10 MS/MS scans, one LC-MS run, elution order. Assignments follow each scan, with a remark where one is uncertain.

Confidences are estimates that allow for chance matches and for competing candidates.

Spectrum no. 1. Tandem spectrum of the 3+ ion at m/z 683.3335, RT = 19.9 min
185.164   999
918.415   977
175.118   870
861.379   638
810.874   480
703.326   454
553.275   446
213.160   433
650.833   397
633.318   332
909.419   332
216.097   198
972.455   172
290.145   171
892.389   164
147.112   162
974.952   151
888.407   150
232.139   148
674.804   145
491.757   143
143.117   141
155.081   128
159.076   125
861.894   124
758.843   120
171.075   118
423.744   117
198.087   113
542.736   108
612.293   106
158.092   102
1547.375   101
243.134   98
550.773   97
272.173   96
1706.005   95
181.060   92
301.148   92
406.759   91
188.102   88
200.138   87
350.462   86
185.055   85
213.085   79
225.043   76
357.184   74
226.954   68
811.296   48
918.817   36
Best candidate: VLNTSQGNEAK[Methyl]GSDTLEDR
ID confidence: 75%
Other contenders: VLNTSQGNE[Methyl]AKGSDTLEDR, probability 5%; VLNTSQGNEAKGSD[Methyl]TLEDR, probability 5%
Localization is not certain.
Labelled peaks for the first candidate: {"y1": 175.12, "y2": 290.15, "y5": 633.32, "y8": 892.39, "y10(2+)": 553.28, "y13(2+)": 703.33, "y15(2+)": 810.87, "y17(2+)": 918.42, "y18(2+)": 974.95, "b2": 213.16, "b13(2+)": 650.83, "y1-NH3": 158.09, "y14-NH3(2+)": 758.84, "y17-H2O(2+)": 909.42, "a2": 185.16, "NT-CO internal": 188.10, "NT-H2O internal": 198.09, "K[Methyl]G internal": 200.14, "NT internal": 216.10, "LE internal": 243.13}

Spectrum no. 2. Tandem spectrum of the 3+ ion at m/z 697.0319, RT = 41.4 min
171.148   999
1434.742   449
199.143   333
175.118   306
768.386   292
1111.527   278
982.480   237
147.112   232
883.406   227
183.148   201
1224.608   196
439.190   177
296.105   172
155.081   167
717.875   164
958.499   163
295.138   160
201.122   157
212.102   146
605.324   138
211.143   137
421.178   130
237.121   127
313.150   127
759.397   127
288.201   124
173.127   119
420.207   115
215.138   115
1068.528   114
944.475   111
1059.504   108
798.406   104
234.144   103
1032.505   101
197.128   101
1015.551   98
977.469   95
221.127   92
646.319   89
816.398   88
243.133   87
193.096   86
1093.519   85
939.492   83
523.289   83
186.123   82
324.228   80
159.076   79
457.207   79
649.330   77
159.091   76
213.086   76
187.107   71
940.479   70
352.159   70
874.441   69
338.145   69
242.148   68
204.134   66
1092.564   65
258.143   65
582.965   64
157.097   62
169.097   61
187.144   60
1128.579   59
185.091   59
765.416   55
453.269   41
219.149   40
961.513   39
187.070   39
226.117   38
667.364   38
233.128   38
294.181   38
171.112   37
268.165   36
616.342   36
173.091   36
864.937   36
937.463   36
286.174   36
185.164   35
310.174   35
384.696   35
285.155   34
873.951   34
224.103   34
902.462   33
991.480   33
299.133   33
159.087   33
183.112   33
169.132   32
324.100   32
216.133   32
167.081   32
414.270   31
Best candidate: VVSGPGGTPIIEVDYK[Carbamidomethyl]GESK
ID confidence: 40%
Other contenders: VVSGPGGTPIIEVDYKGE[Carbamidomethyl]SK, probability 35%
Localization is not certain.
Labelled peaks for the first candidate: {"y1": 147.11, "y2": 234.14, "y4": 420.21, "y5": 605.32, "y6": 768.39, "y6(2+)": 384.70, "y7": 883.41, "y8": 982.48, "y9": 1111.53, "y10": 1224.61, "y12": 1434.74, "y12(2+)": 717.88, "y16(2+)": 873.95, "y17(2+)": 902.46, "b2": 199.14, "b3": 286.17, "y2-H2O": 216.13, "y3-H2O(2+)": 173.09, "y9-H2O": 1093.52, "y13-H2O(2+)": 759.40, "y16-H2O(2+)": 864.94, "y18-NH3(2+)": 937.46, "b3-H2O": 268.17, "a2": 171.15, "GP internal": 155.08, "GT internal": 159.08, "VS-H2O internal": 169.10, "PI-CO internal": 183.15, "GE internal": 187.07, "VS internal": 187.11, "PI internal": 211.14, "GPG internal": 212.10, "IE-CO internal": 215.14, "IE internal": 243.13, "SGPG internal": 299.13, "PGGT internal": 313.15, "PII internal": 324.23, "PIIE internal": 453.27, "PGGTPI internal": 523.29, "PIIEVD internal": 667.36}

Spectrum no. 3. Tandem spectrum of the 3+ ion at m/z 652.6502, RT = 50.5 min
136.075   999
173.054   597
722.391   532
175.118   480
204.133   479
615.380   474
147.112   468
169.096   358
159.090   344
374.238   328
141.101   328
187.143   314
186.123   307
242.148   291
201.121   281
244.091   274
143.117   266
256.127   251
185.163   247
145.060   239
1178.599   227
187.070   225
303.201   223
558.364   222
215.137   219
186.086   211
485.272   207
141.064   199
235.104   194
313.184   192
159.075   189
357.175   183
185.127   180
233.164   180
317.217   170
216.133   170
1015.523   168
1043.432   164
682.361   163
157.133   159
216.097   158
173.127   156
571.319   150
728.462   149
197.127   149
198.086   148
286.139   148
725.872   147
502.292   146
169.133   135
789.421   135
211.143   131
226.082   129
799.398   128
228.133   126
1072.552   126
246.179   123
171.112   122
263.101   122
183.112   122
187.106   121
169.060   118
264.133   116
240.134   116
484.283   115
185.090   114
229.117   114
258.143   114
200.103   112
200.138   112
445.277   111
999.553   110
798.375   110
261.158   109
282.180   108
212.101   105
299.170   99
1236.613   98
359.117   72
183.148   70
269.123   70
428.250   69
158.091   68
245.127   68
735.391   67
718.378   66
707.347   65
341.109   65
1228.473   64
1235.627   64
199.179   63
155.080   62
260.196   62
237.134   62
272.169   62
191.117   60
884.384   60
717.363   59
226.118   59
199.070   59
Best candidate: GDADFSKYGDDGILQAVK[Carbamidomethyl]
ID confidence: 70%
Labelled peaks: {"y1": 204.13, "y2": 303.20, "y3": 374.24, "y4": 502.29, "y5": 615.38, "y6": 728.46, "y9": 1015.52, "y10": 1072.55, "y11": 1235.63, "y12(2+)": 682.36, "y13(2+)": 725.87, "y14(2+)": 799.40, "b2": 173.05, "b3": 244.09, "b4": 359.12, "b8": 884.38, "b12": 1228.47, "y1-H2O": 186.12, "y1-NH3": 187.11, "y4-H2O": 484.28, "y4-NH3": 485.27, "y13-NH3(2+)": 717.36, "b3-H2O": 226.08, "b4-H2O": 341.11, "a2": 145.06, "a3": 216.10, "DGI internal": 286.14, "QAV internal": 299.17, "LQA internal": 313.18, "Y immonium": 136.08}

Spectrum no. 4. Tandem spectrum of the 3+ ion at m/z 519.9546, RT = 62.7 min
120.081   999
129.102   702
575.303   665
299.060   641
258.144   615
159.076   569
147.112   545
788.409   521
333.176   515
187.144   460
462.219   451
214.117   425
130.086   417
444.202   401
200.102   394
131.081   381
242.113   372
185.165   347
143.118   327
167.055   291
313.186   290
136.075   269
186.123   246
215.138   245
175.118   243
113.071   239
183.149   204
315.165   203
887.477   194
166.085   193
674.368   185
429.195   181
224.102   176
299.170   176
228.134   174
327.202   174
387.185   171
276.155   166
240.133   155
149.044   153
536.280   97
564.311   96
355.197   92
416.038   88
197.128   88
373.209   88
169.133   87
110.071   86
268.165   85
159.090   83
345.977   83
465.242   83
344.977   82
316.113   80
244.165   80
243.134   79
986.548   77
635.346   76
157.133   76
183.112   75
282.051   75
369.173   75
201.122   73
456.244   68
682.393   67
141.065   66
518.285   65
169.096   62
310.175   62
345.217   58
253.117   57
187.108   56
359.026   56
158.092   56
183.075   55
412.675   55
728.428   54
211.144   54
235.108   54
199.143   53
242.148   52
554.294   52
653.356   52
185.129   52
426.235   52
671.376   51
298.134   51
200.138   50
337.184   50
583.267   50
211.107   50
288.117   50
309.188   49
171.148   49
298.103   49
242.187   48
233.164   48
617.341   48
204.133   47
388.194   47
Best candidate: ASTIAQVVNVLEE[Carbamidomethyl]K
ID confidence: 55%
Other contenders: ASTIAQVVNVLE[Carbamidomethyl]EK, probability 20%
Localization is not certain.
Labelled peaks for the first candidate: {"y1": 147.11, "y2": 333.18, "y3": 462.22, "y4": 575.30, "y5": 674.37, "y6": 788.41, "y7": 887.48, "y8": 986.55, "b2": 159.08, "b4": 373.21, "b7": 671.38, "y1-H2O": 129.10, "y1-NH3": 130.09, "y2-H2O": 315.17, "y3-H2O": 444.20, "b2-H2O": 141.07, "b3-H2O": 242.11, "b4-H2O": 355.20, "b5-H2O": 426.24, "b6-H2O": 554.29, "b7-H2O": 653.36, "a2": 131.08, "AQV internal": 299.17, "IAQ internal": 313.19, "QVV internal": 327.20, "LEE[Carbamidomethyl] internal": 429.20, "NVLE internal": 456.24}

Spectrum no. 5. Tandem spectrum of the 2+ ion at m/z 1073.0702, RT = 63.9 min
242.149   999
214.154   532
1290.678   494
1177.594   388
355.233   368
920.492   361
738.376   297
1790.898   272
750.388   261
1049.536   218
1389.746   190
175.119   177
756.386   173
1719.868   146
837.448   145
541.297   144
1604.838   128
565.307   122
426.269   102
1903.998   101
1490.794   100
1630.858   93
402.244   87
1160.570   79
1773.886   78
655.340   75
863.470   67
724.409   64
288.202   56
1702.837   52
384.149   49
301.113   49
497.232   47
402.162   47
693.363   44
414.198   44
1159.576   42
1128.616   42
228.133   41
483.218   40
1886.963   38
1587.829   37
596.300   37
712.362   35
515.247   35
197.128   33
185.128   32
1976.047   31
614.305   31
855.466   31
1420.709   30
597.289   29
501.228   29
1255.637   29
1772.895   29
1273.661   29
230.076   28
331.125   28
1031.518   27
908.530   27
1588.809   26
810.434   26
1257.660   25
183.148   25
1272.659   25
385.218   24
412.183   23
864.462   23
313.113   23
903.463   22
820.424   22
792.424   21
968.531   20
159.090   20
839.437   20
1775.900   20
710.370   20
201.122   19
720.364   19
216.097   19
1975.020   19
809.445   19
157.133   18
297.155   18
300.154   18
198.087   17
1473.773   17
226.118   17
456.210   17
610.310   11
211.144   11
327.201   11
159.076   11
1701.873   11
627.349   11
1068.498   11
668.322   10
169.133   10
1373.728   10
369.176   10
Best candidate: [Carbamidomethyl]-IAIADNTVIQEGLGQYNIR
ID confidence: 90%
Labelled peaks: {"y1": 175.12, "y2": 288.20, "y3": 402.24, "y4": 565.31, "y5": 693.36, "y6": 750.39, "y7": 863.47, "y8": 920.49, "y9": 1049.54, "y10": 1177.59, "y11": 1290.68, "y12": 1389.75, "y13": 1490.79, "y14": 1604.84, "y15": 1719.87, "y16": 1790.90, "y17": 1904.00, "y18": 1975.02, "b2": 242.15, "b3": 355.23, "b4": 426.27, "b5": 541.30, "b6": 655.34, "b7": 756.39, "b9": 968.53, "y3-NH3": 385.22, "y8-NH3": 903.46, "y9-H2O": 1031.52, "y10-H2O": 1159.58, "y10-NH3": 1160.57, "y11-H2O": 1272.66, "y11-NH3": 1273.66, "y13-NH3": 1473.77, "y15-NH3": 1702.84, "y16-H2O": 1772.90, "y16-NH3": 1773.89, "y17-NH3": 1886.96, "b7-H2O": 738.38, "b8-H2O": 837.45, "a2": 214.15, "a6": 627.35, "AI-CO internal": 157.13, "AI internal": 185.13, "NT-H2O internal": 198.09, "TV internal": 201.12, "NT internal": 216.10, "NI internal": 228.13, "DN internal": 230.08, "IAD internal": 300.15, "ADN internal": 301.11, "DNT-H2O internal": 313.11, "DNT internal": 331.13, "ADNT internal": 402.16, "IADN internal": 414.20}

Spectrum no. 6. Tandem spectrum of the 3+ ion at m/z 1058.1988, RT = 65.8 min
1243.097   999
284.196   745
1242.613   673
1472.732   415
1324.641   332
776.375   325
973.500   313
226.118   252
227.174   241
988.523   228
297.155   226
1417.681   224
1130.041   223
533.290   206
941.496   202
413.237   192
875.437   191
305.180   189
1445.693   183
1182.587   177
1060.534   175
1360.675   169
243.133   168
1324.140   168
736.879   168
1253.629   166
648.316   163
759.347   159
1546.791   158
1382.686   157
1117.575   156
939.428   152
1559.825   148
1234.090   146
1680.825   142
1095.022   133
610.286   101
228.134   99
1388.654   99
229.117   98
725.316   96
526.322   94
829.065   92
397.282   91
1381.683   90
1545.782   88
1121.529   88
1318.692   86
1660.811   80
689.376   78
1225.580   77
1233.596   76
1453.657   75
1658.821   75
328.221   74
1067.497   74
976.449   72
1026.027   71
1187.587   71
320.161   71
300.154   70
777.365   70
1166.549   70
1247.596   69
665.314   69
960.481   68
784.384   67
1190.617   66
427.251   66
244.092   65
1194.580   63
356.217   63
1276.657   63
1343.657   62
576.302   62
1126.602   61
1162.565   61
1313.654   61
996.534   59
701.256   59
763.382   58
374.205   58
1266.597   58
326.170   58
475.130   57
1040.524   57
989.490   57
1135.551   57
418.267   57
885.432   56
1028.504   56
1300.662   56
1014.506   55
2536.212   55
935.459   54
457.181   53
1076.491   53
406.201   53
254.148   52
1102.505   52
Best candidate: no confident match

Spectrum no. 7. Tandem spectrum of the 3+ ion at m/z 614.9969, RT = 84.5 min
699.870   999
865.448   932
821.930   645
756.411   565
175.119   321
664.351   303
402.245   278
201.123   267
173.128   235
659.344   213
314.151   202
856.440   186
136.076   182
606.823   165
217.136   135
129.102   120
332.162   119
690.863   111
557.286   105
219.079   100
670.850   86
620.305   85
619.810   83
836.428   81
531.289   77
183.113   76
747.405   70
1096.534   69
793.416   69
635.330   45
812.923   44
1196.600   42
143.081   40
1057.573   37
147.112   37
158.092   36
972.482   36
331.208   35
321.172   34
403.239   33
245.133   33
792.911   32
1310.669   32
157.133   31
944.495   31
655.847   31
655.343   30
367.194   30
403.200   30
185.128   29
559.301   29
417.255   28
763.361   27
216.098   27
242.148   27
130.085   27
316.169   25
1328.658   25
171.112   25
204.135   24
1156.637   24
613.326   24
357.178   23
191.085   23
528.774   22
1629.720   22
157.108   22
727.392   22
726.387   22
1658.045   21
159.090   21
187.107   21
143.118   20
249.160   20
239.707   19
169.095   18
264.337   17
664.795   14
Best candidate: none found

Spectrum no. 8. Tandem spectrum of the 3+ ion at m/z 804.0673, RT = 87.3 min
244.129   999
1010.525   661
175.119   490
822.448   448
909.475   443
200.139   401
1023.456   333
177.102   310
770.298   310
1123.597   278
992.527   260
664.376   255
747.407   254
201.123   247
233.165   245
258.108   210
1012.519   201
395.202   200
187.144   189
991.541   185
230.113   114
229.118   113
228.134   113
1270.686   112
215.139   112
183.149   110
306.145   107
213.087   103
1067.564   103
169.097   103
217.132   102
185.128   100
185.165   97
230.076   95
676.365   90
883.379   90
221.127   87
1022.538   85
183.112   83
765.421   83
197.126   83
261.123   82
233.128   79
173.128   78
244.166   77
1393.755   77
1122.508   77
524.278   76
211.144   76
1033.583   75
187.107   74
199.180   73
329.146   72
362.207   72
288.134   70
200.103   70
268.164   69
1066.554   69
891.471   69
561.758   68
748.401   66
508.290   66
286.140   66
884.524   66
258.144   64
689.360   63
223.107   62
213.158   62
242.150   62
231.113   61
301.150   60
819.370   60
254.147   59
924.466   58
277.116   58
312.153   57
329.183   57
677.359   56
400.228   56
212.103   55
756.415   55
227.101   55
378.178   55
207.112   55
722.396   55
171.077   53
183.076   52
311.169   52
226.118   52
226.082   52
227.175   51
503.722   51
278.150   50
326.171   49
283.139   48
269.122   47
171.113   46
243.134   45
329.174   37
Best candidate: [Carbamidomethyl]-FTFDSDLGTVFITSGTGVIGYR
ID confidence: 65%
Labelled peaks: {"y1": 175.12, "y3": 395.20, "y4": 508.29, "y6": 664.38, "y7": 765.42, "y8": 822.45, "y9": 909.48, "y10": 1010.53, "y11": 1123.60, "y12": 1270.69, "b2": 306.15, "b6": 770.30, "b7": 883.38, "y3-NH3": 378.18, "y7-H2O": 747.41, "y7-NH3": 748.40, "y9-H2O": 891.47, "y10-H2O": 992.53, "y13-H2O(2+)": 676.37, "b2-H2O": 288.13, "b10-H2O": 1122.51, "a1": 177.10, "a2": 278.15, "LG internal": 171.11, "TV-CO internal": 173.13, "TV-H2O internal": 183.11, "VI-CO internal": 185.17, "IT-CO internal": 187.14, "IT-H2O internal": 197.13, "TV internal": 201.12, "VI internal": 213.16, "IT internal": 215.14, "DL internal": 229.12, "GTV internal": 258.14, "DLG internal": 286.14, "FIT internal": 362.21}

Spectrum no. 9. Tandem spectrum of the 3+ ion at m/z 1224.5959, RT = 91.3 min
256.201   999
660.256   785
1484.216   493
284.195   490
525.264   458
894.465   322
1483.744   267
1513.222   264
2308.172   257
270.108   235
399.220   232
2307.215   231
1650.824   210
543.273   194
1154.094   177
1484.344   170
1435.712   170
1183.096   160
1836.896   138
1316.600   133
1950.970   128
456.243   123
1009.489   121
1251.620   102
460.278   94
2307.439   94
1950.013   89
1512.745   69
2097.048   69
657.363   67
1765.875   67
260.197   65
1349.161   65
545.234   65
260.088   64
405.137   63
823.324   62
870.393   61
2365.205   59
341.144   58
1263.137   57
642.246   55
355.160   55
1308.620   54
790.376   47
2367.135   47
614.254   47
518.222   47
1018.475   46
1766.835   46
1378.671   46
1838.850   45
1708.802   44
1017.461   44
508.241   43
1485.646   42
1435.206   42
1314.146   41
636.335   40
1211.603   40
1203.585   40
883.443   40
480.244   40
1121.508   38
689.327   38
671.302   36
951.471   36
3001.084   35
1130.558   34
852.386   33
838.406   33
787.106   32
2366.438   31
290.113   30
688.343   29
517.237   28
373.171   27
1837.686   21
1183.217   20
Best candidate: [Carbamidomethyl]-LLDGSYPGDAGFDPLFLADSQALLEDYRDAEIK
ID confidence: 75%
Labelled peaks: {"y2": 260.20, "y4": 460.28, "y7": 894.47, "y8": 1009.49, "y10": 1251.62, "y14": 1650.82, "y15": 1765.88, "y15(2+)": 883.44, "y16": 1836.90, "y17": 1950.01, "y18": 2097.05, "y20": 2307.22, "y20(2+)": 1154.09, "y21(2+)": 1211.60, "y24(2+)": 1349.16, "y26(2+)": 1435.21, "y27(2+)": 1483.74, "b2": 284.20, "b3": 399.22, "b4": 456.24, "b5": 543.27, "y9-NH3": 1121.51, "b5-H2O": 525.26, "b6-H2O": 688.34, "a2": 256.20, "DGS internal": 260.09, "PGD internal": 270.11, "PGDA internal": 341.14, "LDGS internal": 373.17, "PGDAGF internal": 545.23, "PLFLAD internal": 657.36}

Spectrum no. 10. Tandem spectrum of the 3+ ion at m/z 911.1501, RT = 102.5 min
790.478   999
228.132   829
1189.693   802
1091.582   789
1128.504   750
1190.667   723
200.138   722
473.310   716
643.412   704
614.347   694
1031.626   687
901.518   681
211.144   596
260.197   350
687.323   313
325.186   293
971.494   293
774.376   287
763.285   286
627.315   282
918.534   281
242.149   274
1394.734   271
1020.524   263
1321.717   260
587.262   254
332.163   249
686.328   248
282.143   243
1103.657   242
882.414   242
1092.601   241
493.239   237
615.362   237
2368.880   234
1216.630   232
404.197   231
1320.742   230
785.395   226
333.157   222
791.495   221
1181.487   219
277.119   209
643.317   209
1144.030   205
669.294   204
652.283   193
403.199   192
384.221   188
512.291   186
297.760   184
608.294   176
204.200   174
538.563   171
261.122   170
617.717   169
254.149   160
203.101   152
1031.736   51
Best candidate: unidentified

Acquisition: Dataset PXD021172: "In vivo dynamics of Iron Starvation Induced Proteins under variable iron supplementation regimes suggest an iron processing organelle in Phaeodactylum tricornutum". Sample from Phaeodactylum tricornutum. Experimental condition: material: cells. The protease used was trypsin. The instrument in this experiment was Q Exactive Plus.